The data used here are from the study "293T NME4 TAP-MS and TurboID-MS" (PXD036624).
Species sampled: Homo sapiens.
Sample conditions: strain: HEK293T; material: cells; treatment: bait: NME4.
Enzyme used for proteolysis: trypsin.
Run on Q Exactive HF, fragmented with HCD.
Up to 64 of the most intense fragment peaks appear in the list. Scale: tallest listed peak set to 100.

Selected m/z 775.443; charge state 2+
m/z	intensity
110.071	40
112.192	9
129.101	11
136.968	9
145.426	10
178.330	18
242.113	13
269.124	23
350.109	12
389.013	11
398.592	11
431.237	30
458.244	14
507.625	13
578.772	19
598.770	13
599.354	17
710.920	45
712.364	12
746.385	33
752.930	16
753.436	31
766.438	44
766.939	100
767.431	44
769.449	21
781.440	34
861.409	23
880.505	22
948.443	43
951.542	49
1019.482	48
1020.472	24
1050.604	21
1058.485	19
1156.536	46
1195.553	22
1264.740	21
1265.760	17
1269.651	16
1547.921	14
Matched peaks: y7+ 781.44 | y8+ 880.51 | y9+ 951.54 | y10+ 1050.60 | y12+ 1264.74 | y13++ 710.92 | b5+ 599.35 | b7+ 769.45 | b2-NH3+ 269.12 | precursor-H2O++ 766.44 | precursor-NH3++ 766.94
Match: ERTLVAVKPD[-18.0106]GVQR
Est. probability: 0.35
Precursor neutral mass: 1548.871 Da